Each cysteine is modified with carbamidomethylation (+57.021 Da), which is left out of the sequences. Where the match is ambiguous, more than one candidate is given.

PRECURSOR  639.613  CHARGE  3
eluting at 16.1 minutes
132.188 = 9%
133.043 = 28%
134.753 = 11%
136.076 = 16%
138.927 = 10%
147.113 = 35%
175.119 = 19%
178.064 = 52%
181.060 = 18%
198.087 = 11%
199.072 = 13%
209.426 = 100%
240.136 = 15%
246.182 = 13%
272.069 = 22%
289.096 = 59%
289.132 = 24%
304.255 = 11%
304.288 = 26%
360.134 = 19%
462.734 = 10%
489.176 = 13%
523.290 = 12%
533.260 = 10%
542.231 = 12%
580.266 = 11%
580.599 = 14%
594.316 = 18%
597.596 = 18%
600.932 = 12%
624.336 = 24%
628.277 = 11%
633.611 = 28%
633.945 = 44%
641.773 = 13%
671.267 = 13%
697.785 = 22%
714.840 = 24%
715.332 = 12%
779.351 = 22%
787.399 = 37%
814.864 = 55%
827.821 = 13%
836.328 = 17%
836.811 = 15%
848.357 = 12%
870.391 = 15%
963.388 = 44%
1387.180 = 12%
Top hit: CQAEKECSHYTYNVK
How sure: very strong, 99%
Mods: only the fixed ones
Monoisotopic mass: 1915.8193 Da
Explained intensity: 50%
Backbone bonds with an ion: 9 of 14
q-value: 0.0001
From protein: Micronemal protein 4 (MIC4, Q9XZH7)
Organism: Toxoplasma gondii
Neutral mass: 1915.817 Da
Order taken from the database: C1-Q2, K5-S8, Y12-N13
Peak annotations: 133.043 a1 | 136.076 Y immonium | 147.113 y1 | 246.182 y2 | 272.069 b2-17 | 289.096 b2 | 360.134 b3 | 462.734 y7(2+) | 489.176 b4 | 523.290 y4 | 624.336 y5 | 633.611 parent-18(3+) | 633.945 parent-17(3+) | 641.773 y10-18(2+) | 697.785 b11(2+) | 714.840 y11(2+) | 779.351 y12(2+) | 787.399 y6 | 814.864 y13(2+) | 827.821 b13-17(2+) | 836.328 b13(2+) | 870.391 y14-17(2+)

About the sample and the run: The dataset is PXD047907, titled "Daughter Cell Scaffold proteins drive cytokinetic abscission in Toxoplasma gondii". Origin (species): Toxoplasma gondii GT1. The sample: material: tachyzoites. Cleavage enzyme: trypsin. Note that the instrument was Q Exactive.